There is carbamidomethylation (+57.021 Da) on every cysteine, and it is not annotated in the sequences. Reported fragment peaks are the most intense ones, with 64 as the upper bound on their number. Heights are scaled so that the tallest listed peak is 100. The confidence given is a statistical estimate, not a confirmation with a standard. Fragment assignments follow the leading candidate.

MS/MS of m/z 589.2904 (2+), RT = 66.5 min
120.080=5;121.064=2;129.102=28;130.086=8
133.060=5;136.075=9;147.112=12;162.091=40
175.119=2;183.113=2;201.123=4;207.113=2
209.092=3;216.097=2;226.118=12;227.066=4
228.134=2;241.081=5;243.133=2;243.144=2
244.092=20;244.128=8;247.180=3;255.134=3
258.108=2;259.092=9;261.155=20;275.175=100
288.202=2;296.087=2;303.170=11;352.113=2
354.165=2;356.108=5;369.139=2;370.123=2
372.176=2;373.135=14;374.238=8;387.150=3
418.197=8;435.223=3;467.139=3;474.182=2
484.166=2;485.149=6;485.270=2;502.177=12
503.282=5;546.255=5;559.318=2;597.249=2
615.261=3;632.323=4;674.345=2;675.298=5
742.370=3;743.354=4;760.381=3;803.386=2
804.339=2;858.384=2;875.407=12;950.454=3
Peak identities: 147.112 = y1 | 261.155 = y2 | 374.238 = y3 | 503.282 = y4 | 632.323 = y5 | 760.381 = y6 | 875.407 = y7 | 303.170 = b2 | 418.197 = b3 | 546.255 = b4 | 675.298 = b5 | 804.339 = b6 | 129.102 = y1-H2O | 130.086 = y1-NH3 | 243.144 = y2-H2O | 244.128 = y2-NH3 | 485.270 = y4-H2O | 742.370 = y6-H2O | 743.354 = y6-NH3 | 858.384 = y7-NH3 | 162.091 = a1 | 275.175 = a2 | 216.097 = int(DQ-CO) | 228.134 = int(LN) | 241.081 = int(EE-H2O) | 243.133 = int(EL) | 244.092 = int(DQ) | 258.108 = int(QE) | 259.092 = int(EE) | 354.165 = int(EEL-H2O) | 369.139 = int(QEE-H2O) | 372.176 = int(EEL) | 373.135 = int(DQE) | 387.150 = int(QEE) | 502.177 = int(DQEE) | 136.075 = imm Y
Match: (+26.02)-YIDQEELNK
Estimated probability: 90%
Modified residues: an acetaldehyde adduct on the N-terminus | Theoretical neutral mass: 1176.5663 Da | Share of listed intensity explained: 81% | Bond coverage: 7 of 8 | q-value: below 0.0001 | Precursor neutral mass: 1176.566 Da | Residues the ladder does not order: Y1-I2

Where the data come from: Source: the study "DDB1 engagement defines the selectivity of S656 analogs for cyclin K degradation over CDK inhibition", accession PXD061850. Taxon: Homo sapiens. The enzyme used for digestion was trypsin. The measurements used Q Exactive HF as the mass spectrometer and HCD for fragmentation.